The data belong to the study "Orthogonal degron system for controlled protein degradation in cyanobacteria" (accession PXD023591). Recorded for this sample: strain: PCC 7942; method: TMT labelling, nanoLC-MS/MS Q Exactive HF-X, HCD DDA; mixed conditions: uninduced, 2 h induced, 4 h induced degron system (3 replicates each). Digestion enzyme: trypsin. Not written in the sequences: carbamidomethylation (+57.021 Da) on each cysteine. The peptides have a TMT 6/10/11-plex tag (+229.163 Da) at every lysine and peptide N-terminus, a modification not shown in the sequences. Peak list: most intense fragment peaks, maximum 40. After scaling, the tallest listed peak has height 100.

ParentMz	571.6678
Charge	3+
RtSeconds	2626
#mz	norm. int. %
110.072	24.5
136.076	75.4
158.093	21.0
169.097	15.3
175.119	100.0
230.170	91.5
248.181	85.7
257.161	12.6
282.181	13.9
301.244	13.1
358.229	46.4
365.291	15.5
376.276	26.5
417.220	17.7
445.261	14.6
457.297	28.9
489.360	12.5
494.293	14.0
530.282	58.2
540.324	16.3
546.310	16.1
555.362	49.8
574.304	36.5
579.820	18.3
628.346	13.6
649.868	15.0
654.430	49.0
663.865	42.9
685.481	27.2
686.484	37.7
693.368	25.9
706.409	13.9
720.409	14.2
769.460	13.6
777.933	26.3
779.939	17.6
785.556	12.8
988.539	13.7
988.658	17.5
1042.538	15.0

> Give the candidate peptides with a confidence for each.
- TNETRLDVPAIVR (0.99)

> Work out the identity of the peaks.
175.119 = y1 | 555.362 = y5 | 654.430 = y6 | 769.460 = y7 | 445.261 = b2 | 574.304 = b3 | 530.282 = b7²⁺ | 579.820 = b8²⁺ | 628.346 = b9²⁺ | 663.865 = b10²⁺ | 720.409 = b11²⁺ | 158.093 = y1-NH3 | 257.161 = y2-NH3 | 1042.538 = b7-NH3 | 546.310 = a3 | 169.097 = PA internal | 282.181 = PAI internal | 230.170 = whole tag

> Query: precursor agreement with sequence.
By calculation the m/z is 571.6667, which means an error of +1.9 ppm.

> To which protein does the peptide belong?
Small ribosomal subunit protein bS16 (rpsP, Q31MB7), residues 43 to 55.

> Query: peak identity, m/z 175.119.
m/z 175.119 is assigned as y1, that is, the last residue (R), charge 1+.

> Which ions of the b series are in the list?
b2, b3, b7, b8, b9, b10 and b11.